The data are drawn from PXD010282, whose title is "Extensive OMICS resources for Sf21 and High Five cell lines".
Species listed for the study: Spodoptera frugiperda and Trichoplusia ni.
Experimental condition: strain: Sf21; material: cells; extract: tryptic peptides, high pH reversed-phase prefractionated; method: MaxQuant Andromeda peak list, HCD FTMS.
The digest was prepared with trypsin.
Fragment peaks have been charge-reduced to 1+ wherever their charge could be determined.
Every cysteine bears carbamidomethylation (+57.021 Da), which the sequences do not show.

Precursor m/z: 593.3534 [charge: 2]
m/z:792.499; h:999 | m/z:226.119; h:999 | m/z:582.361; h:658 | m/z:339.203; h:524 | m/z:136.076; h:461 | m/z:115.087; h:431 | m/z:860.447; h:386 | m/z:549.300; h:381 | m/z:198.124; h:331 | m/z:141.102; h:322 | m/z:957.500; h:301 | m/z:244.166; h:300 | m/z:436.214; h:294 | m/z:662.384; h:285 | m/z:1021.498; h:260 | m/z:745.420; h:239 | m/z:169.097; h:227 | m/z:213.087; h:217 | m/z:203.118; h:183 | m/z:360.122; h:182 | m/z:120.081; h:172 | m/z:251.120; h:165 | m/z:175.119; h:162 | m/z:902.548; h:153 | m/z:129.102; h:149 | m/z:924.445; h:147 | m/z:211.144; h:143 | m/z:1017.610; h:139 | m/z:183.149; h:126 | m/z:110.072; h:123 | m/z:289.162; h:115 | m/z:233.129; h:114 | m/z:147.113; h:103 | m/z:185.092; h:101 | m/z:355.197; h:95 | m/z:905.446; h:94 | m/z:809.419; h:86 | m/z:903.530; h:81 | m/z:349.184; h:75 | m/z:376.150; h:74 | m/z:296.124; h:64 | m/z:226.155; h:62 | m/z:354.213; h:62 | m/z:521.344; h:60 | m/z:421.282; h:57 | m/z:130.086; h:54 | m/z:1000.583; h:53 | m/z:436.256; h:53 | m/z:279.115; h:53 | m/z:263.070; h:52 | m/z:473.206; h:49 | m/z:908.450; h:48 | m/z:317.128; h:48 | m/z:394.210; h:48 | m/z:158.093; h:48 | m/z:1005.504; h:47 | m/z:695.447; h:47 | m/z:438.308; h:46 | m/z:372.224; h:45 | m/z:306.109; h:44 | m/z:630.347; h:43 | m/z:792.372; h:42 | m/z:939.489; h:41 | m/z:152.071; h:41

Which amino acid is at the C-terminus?
K = lysine.

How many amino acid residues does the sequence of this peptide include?
11 residues in total.

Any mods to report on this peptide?
No, none to report.

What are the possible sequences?
PAPQPLPLQPK
Conf.: near certain, 99%

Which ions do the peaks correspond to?
129.10: y1-H2O | 130.09: y1-NH3 | 141.10: a2 | 147.11: y1 | 169.10: b2 | 226.16: y2-H2O | 244.17: y2 | 339.20: internal-QPL | 354.21: y3-H2O | 355.20: y3-NH3 | 372.22: y3 | 394.21: b4 | 421.28: internal-PLPL | 436.26: internal-PQPL | 582.36: y5 | 695.45: y6 | 792.50: y7 | 903.53: y8-NH3 | 1000.58: y9-NH3 | 1017.61: y9

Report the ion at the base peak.
The ion y7 accounts for m/z 792.499: the last 7 residues (PLPLQPK), charge 1+.

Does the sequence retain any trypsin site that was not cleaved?
No missed sites.